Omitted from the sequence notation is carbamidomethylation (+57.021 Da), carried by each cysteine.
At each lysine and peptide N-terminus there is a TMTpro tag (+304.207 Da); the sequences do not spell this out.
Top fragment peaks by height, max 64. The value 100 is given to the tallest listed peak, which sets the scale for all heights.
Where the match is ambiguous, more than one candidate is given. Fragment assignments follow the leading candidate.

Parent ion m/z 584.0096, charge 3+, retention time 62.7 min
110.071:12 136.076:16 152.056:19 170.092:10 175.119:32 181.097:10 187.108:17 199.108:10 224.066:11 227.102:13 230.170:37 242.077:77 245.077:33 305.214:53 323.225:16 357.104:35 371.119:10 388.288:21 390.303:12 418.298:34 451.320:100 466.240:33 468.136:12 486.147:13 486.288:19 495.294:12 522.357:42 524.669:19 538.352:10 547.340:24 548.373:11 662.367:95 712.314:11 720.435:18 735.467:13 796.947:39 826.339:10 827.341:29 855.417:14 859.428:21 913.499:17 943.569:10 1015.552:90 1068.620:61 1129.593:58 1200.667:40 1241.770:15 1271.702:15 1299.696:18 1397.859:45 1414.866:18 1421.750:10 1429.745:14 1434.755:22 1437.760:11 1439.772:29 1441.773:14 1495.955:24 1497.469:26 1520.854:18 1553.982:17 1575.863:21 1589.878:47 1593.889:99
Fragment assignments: 451.320 y1; 522.357 y2; 735.467 y4; 1015.552 b5; 1129.593 b6; 1299.696 b8; 1271.702 y8-H2O; 720.435 b3-NH3; 136.076 imm(Y); 305.214 tag ion
Candidate sequences:
1. RYIYDNVAK (98%)
Modified residues: only the fixed ones
Formula: C68[13C]14H130N16[15N]4O21
Explained intensity: 24%
Taxon: Mus musculus
Observed mass: 1749.007 Da
Order not fixed by the main ion series: R1-D5

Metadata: Organism(s): Mus musculus. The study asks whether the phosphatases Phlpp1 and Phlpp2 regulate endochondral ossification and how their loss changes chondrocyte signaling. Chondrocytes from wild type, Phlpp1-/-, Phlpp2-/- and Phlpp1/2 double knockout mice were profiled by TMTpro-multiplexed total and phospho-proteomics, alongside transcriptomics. Recorded for this sample: material: chondrocytes; extract: phosphopeptide enriched (Fe-NTA); fraction: 12. Protease used: trypsin. MS used: Orbitrap Fusion Lumos.